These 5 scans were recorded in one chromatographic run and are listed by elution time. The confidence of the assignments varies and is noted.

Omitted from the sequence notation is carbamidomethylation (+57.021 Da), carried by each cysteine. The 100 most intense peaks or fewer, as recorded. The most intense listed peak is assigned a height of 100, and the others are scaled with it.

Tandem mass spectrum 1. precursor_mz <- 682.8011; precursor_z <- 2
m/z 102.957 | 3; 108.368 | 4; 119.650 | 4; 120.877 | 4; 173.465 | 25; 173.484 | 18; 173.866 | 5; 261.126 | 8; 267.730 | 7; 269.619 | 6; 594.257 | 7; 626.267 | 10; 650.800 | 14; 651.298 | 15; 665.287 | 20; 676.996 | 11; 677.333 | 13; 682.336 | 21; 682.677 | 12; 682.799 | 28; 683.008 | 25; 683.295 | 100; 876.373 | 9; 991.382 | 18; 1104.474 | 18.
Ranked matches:
1. IM[Oxidation]IDCSHGNSSK 85%
Fragment assignments:
261.13	b2
594.26	y11-CH4SO(2+)
626.27	y11(2+)
650.80	precursor-CH4SO(2+)
651.30	precursor-CH4SO(2+)+i
682.80	precursor(2+)
876.37	y8
991.38	y9
1104.47	y10

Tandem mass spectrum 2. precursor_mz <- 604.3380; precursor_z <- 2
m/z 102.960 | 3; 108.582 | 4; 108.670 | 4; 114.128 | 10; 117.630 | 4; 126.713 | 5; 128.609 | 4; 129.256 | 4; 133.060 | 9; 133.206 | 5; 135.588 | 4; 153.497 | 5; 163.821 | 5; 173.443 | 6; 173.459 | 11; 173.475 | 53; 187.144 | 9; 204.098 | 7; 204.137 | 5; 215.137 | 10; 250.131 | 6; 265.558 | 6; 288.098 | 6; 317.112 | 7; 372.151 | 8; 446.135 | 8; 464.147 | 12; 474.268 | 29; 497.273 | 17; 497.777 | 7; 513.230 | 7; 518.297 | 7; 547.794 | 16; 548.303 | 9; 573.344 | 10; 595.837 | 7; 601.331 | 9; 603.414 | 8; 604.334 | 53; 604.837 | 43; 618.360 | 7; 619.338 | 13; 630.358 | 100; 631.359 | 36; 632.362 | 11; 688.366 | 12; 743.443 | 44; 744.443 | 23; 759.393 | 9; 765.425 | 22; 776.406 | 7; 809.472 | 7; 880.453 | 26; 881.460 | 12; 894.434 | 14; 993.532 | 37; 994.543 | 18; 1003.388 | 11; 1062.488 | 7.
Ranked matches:
1. LTLDFQTNKK 95%
Fragment assignments:
187.14	a2
215.14	b2
497.27	y8(2+)
497.78	y8(2+)+i
547.79	y9(2+)
601.33	y5-NH3
604.33	precursor(2+)
604.84	precursor(2+)+i
618.36	y5
765.43	y6
880.45	y7
881.46	y7+i
993.53	y8
994.54	y8+i
Probable co-eluting peptide: DGSGM[Oxidation]IGVGELR, 2+, precursor 603.79. Ions: b5 464.15, y4 474.27, y6 630.36, y7 743.44

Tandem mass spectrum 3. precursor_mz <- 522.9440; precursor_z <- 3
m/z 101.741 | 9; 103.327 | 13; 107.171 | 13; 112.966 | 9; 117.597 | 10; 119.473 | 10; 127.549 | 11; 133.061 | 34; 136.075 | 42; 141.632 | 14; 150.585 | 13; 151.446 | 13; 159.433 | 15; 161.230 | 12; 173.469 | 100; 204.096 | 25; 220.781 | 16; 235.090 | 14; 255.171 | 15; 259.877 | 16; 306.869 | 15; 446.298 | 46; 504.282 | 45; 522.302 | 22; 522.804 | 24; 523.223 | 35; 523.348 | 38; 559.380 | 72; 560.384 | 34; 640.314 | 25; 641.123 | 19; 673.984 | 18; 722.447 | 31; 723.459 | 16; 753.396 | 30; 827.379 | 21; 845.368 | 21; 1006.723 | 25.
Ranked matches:
1. YTHLQDSYISVIK 70%
Fragment assignments:
136.08	imm Y
446.30	y4
559.38	y5
560.38	y5+i
722.45	y6
827.38	b7-H2O
845.37	b7

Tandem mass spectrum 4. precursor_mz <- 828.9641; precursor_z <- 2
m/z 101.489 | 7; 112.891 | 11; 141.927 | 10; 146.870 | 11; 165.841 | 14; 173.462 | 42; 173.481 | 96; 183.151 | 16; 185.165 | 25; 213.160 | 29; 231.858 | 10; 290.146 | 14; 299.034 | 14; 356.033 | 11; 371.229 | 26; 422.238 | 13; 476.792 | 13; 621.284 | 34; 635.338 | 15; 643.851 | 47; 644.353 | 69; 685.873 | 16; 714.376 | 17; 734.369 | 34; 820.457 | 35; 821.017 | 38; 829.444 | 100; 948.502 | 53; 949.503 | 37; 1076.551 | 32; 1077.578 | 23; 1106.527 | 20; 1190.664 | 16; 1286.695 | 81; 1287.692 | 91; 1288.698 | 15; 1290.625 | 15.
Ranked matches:
1. VLGTPIQTIITTEDR 98%
Fragment assignments:
185.17	a2
213.16	b2
290.15	y2
371.23	b4
621.28	y5
635.34	y11-NH3(2+)
643.85	y11(2+)
644.35	y11(2+)+i
714.38	y13-NH3(2+)
734.37	y6
948.50	y8
949.50	y8+i
1076.55	y9
1286.70	y11
1287.69	y11+i
1288.70	y11+2i

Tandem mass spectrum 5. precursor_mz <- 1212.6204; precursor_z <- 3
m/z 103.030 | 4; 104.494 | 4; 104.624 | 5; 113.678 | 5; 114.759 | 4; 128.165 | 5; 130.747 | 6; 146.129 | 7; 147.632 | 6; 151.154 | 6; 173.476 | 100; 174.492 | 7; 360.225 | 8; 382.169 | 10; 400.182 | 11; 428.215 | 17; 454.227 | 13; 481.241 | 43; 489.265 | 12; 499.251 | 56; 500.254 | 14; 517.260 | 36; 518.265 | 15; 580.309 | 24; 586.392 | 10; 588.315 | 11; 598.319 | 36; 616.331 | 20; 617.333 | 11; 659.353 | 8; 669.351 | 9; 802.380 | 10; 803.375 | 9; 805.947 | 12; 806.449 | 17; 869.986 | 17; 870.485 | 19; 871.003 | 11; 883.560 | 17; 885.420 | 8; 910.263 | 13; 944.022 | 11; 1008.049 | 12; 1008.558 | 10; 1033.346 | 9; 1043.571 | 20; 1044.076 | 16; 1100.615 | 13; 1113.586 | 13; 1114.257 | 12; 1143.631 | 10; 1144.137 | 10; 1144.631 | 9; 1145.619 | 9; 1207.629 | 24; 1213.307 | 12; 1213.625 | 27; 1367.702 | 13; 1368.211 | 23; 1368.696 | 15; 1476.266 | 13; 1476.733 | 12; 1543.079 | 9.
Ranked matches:
1. ASGTTVVADTGDFESIAQFKPQDATTNPSLILAAAK 90%
Fragment assignments:
360.23	y4
400.18	b5-H2O
489.27	a6
499.25	b6-H2O
500.25	b6-H2O+i
517.26	b6
518.27	b6+i
586.39	y6
598.32	b7-H2O
616.33	b7
617.33	b7+i
669.35	b8-H2O
805.95	y16(2+)
806.45	y16(2+)+i
869.99	y17(2+)
870.49	y17(2+)+i
883.56	y9
885.42	b10-H2O

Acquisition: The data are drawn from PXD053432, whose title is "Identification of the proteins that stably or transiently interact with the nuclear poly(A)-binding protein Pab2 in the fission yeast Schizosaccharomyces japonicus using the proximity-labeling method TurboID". In terms of species, the sample is from Schizosaccharomyces japonicus. Sample details: material: vegetative cells; genotype: parental strain (untagged); treatment: no bait (parental control); extract: streptavidin enrichment of biotinylated proteins. The proteins were cleaved with trypsin. The mass spectrometer used was Orbitrap Fusion, with HCD as the fragmentation method.